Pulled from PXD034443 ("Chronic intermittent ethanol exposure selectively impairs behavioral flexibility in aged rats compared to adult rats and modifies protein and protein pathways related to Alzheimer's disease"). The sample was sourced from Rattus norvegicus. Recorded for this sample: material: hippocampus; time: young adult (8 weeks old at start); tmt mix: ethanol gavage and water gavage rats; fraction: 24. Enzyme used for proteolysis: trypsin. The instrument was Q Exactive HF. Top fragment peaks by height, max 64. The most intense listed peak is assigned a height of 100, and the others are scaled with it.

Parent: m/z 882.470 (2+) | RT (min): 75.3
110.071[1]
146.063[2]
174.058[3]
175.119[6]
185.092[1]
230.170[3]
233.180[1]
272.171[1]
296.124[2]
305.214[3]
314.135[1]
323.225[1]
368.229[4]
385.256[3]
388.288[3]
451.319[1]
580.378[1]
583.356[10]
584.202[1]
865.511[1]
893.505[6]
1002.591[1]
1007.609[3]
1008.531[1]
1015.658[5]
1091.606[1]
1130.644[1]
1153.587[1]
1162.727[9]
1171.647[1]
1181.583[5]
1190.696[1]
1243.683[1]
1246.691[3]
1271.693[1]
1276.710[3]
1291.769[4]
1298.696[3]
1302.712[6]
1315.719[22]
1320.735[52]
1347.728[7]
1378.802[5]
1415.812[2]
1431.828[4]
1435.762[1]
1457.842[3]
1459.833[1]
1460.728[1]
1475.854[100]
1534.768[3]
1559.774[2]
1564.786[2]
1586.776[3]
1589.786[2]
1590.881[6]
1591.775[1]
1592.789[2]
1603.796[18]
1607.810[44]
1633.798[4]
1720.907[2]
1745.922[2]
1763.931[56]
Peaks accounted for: 175.119 -> y1 +R, 385.256 -> y3 +PL, 583.356 -> y5 +PT, 1015.658 -> y6 +K[TMTpro], 1162.727 -> y7 +F, 1291.769 -> y8 +E, 1378.802 -> y9 +S, 1475.854 -> y10 +P, 1590.881 -> y11 +D, 174.058 -> b1 +[Acetyl]-M, 1181.583 -> b7, 368.229 -> y3-NH3, 1457.842 -> y10-H2O, 584.202 -> b5-H2O, 146.063 -> a1, 1153.587 -> a7, 1763.931 -> p, 296.124 -> int. PSE-H2O, 314.135 -> int. PSE, 893.505 -> int. PSEFK[TMTpro], 305.214 -> intact tag
Proposed peptides:
#1 [Acetyl]-MDPSEFK[TMTpro]PTPLR (confidence 0.99)
Modified residues: acetylation on the N-terminus and a TMTpro tag on K7
Chemical formula: C73[13C]7H127N17[15N]2O23S
Backbone bonds with an ion: 9 of 11
Protein: DNA repair protein SWI5 homolog (Swi5, A0A8L2QIG3)
Location: 1-12
Organism: Rattus norvegicus
Order taken from the database: P8-T9, P10-L11